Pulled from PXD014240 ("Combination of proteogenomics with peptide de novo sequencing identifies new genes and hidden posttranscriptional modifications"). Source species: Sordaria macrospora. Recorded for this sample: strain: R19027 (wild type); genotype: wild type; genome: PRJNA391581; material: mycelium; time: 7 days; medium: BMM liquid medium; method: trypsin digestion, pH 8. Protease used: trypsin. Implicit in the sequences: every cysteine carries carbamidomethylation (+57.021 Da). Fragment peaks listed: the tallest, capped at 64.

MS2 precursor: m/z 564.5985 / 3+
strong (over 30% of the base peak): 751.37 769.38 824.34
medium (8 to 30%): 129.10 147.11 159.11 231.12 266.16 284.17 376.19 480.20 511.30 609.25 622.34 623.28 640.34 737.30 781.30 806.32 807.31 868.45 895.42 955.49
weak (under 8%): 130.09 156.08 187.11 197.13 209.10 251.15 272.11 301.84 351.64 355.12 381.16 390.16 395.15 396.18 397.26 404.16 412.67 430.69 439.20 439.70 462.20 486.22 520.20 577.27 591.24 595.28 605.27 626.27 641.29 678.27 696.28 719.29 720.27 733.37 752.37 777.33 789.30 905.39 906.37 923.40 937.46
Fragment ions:
* 147.11 = y1 +K
* 737.30 = y7
* 955.49 = b10
* 129.10 = y1-H2O
* 130.09 = y1-NH3
* 719.29 = y7-H2O
* 720.27 = y7-NH3
ID: EVVMPASAVADSSDGEK (60%)